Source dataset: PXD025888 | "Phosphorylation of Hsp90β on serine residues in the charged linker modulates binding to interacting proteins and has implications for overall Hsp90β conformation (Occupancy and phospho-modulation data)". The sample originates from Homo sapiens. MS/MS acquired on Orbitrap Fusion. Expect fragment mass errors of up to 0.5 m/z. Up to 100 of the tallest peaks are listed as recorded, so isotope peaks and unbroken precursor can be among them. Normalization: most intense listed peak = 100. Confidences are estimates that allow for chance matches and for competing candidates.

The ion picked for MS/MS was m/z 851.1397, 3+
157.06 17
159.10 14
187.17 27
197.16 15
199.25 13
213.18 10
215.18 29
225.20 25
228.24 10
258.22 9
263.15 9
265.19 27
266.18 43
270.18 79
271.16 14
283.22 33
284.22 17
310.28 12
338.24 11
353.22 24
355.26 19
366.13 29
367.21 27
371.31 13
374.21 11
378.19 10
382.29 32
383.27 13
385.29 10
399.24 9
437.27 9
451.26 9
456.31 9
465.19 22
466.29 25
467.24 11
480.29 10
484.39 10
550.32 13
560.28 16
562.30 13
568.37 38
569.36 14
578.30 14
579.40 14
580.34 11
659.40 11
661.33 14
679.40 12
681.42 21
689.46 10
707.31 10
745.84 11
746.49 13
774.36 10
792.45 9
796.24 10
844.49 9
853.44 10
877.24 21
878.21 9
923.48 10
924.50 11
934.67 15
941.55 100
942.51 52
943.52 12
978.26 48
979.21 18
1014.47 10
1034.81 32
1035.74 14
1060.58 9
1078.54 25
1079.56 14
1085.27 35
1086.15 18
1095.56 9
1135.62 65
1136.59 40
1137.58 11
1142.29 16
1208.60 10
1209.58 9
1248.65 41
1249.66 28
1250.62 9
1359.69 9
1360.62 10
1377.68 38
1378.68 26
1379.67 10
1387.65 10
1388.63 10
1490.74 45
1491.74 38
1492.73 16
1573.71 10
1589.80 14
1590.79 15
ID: VGILTLSDYVLELGHPYLWVQK[Label:13C(6)15N(2)]
Confidence: very strong, 99%
Calculated monoisotopic mass: 2550.3977 Da
Error: -0.2 ppm
Neutral mass: 2550.397 Da
Order taken from the database: V1-G2, Y9-V10, Q21-K22
Fragment assignments: y2 = 283.22 | y3 = 382.29 | y4 = 568.37 | y5 = 681.42 | y6 = 844.49 | y7 = 941.55 | y8 = 1078.54 | y9 = 1135.62 | y10 = 1248.65 | y11 = 1377.68 | y11++ = 689.46 | y12 = 1490.74 | y12++ = 745.84 | y14++ = 877.24 | y15++ = 934.67 | y16++ = 978.26 | y17++ = 1034.81 | y18++ = 1085.27 | b2 = 157.06 | b3 = 270.18 | b5 = 484.39 | y2-H2O = 265.19 | y2-NH3 = 266.18 | y4-H2O = 550.32 | y7-H2O = 923.48 | y7-NH3 = 924.50 | y8-H2O = 1060.58 | b5-H2O = 466.29 | a4 = 355.26 | a5 = 456.31 | immonium W = 159.10 | y4 M+1 = 569.36 | y7 M+1 = 942.51 | y8 M+1 = 1079.56 | y9 M+1 = 1136.59 | y10 M+1 = 1249.66 | y11 M+1 = 1378.68 | y12 M+1 = 1491.74